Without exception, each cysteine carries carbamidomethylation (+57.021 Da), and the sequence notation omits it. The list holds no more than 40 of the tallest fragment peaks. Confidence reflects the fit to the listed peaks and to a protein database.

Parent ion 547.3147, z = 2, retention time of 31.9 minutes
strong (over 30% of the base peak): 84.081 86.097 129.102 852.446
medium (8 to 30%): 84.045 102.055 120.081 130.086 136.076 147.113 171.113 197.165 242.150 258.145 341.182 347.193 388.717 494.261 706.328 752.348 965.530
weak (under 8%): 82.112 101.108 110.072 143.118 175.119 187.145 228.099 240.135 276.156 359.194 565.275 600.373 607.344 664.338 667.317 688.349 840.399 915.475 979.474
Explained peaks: 147.113 (y1 +K), 276.156 (y2 +E), 347.193 (y3 +A), 494.261 (y4 +F), 607.344 (y5 +I), 852.446 (y8 +GST), 965.530 (y9 +I), 600.373 (b6), 129.102 (y1-H2O), 130.086 (y1-NH3), 258.145 (y2-H2O), 101.108 (a1), 359.194 (internal IGST), 84.045 (imm E-H2O), 84.081 (imm K-NH3), 86.097 (imm L/I), 102.055 (imm E), 120.081 (imm F)
Interpretation: KIGSTIFAEK, probability 99%
PTMs: none | Chemical formula: C50H84N12O15 | Theoretical neutral mass: 1092.6179 Da | Error: -2.8 ppm | Explained intensity: 75% | Bonds covered: 7 of 9 | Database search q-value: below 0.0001 | Measured neutral mass: 1092.615 Da | Residues the ladder does not order: G3-T5

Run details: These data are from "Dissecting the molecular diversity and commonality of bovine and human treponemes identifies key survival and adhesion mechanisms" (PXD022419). Sample conditions: organism: Treponema phagedenis; material: cell pellet. The peptides come from proteins digested with trypsin. Source instrument: Q Exactive.